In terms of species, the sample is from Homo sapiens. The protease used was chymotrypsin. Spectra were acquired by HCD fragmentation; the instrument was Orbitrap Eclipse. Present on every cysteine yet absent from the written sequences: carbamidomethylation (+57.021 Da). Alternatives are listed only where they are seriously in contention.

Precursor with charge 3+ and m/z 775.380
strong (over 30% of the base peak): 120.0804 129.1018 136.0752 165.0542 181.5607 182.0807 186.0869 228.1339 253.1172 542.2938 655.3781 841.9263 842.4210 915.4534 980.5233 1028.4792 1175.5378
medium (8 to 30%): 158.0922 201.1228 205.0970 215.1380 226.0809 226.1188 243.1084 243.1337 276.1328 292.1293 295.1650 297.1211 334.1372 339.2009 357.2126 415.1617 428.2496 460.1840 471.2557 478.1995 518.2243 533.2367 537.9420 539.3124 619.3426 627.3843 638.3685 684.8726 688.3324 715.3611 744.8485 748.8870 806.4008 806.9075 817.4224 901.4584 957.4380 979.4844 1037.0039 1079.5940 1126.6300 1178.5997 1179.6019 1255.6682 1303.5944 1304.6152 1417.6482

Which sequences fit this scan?
VQGKEIPLDKEMQDAFQNAY
Confidence: near certain, 99%

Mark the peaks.
m/z 120.0804: Imm-F
m/z 136.0752: Imm-Y
m/z 182.0807: y1
m/z 228.1339: b2
m/z 253.1172: y2
m/z 334.1372: int. DAF
m/z 357.2126: int. LDK
m/z 428.2496: int. GKEI
m/z 478.1995: y4-NH3
m/z 542.2938: b5
m/z 619.3426: b11++
m/z 627.3843: a6
m/z 655.3781: b6
m/z 684.8726: b12++
m/z 748.8870: b13++
m/z 806.4008: b14++
m/z 806.9075: b14++ isotope
m/z 841.9263: b15++
m/z 842.4210: b15++ isotope
m/z 915.4534: b16++
m/z 979.4844: b17++
m/z 980.5233: b9

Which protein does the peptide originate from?
Sodium/potassium-transporting ATPase subunit alpha-2 (ATP1A2, P50993), residues 520 to 539.

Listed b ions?
b2, b5, b6, b9, b11, b12, b13, b14, b15, b16 and b17.

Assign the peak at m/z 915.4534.
m/z 915.4534 is due to b16++, that is, the first 16 residues (VQGKEIPLDKEMQDAF), charge 2+.